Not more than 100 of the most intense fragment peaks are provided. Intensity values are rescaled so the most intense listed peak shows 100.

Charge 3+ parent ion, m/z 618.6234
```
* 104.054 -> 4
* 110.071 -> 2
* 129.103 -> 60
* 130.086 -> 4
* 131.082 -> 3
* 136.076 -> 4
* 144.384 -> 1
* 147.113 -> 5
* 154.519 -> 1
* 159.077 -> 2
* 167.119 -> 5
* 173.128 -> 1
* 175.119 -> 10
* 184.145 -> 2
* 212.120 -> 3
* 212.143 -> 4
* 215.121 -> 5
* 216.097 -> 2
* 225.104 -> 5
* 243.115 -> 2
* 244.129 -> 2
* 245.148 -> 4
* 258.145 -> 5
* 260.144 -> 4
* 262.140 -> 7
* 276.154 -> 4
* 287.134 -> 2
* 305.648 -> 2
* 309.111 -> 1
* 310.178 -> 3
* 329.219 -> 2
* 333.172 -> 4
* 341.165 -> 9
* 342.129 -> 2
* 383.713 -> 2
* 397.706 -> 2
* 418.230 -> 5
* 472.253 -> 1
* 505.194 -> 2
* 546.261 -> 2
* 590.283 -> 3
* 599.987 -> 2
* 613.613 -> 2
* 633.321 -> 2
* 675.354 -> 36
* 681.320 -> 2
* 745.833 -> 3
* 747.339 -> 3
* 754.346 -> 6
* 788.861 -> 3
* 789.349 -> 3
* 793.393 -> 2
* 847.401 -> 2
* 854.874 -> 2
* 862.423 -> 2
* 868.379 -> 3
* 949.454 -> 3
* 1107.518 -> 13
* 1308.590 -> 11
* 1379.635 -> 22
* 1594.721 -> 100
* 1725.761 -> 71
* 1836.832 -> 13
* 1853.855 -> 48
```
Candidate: KMSQASNPYGDGEASRR, probability 99%
Modifications: none
Calculated monoisotopic mass: 1852.8486 Da
Error: -0.1 ppm
Intensity explained: 66%
Cleavages seen: 10 of 16
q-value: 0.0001
Source protein: UDP-N-acetylglucosamine 2-epimerase (mnaA, P39131)
Organism: Bacillus subtilis
Neutral mass: 1852.848 Da
Peak identities: 1594.721 y15, 1725.761 y16, 1853.855 p, 675.354 y6, 1379.635 y13, 1107.518 y10, 1308.590 y12, 175.119 y1, 754.346 y14^2, 104.054 M immonium, 136.076 Y immonium, 245.148 y4^2, 260.144 b2, 747.339 b7, 789.349 y15-17^2, 788.861 y15-18^2, 745.833 y14-17^2, 131.082 internal AS-28, 287.134 internal SQA, 159.077 internal AS, 854.874 y16-17^2, 847.401 y8, 243.115 b2-17, 216.097 internal SQ

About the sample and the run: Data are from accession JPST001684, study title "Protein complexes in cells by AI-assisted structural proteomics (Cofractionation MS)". Species sampled: Bacillus subtilis subsp. subtilis str. 168. Recorded for this sample: strain: 168. Protein digestion was performed with trypsin. Acquisition was done on Q Exactive.